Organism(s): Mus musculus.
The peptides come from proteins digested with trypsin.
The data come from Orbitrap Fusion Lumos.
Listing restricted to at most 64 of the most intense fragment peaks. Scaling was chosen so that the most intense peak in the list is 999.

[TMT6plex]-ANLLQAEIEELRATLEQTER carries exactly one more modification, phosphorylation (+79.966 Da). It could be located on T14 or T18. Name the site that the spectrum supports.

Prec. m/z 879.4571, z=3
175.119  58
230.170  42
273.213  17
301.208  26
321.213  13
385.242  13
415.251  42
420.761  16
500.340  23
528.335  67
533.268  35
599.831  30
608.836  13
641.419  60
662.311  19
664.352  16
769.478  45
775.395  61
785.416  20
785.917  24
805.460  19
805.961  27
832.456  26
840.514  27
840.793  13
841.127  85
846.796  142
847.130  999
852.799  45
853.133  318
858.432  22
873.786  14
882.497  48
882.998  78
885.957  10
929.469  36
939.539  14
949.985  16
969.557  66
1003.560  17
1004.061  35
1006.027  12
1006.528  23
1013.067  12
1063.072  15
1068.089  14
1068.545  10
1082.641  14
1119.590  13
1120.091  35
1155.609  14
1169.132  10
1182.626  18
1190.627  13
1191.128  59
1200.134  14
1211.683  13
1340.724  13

The residue carrying it is T14: [TMT6plex]-ANLLQAEIEELRAT[Phospho]LEQTER. The assignment to T14 agrees with y4 at 533.268, y5 at 662.311 and y6 at 775.395, while the assignment to T18 does not.

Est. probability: 99%
Peaks accounted for: y1 at 175.119, whole tag at 230.170, a1 at 273.213, b1 at 301.208, b2 at 415.251, a3 at 500.340, b3 at 528.335, y4 at 533.268, y10-H3PO4^2 at 599.831, b4 at 641.419, y5 at 662.311, y11-H3PO4^2 at 664.352, b5 at 769.478, y6 at 775.395, y13-H3PO4^2 at 785.416, y13-H3PO4^2 M+1 at 785.917, b12^2 at 805.460, b12^2 M+1 at 805.961, b6 at 840.514, parent-H3PO4^3 at 846.796, y7-H3PO4 at 858.432, parent-NH3^3 at 873.786, b14-H3PO4^2 at 882.497, b14-H3PO4^2 M+1 at 882.998, y8-H3PO4 at 929.469, b7 at 969.557, b16-H3PO4^2 at 1003.560, b16-H3PO4^2 M+1 at 1004.061, y17-H3PO4^2 at 1006.027, y17-H3PO4^2 M+1 at 1006.528, b8 at 1082.641, y19-H3PO4^2 at 1119.590, b19-H3PO4^2 at 1182.626, b9 at 1211.683, b10 at 1340.724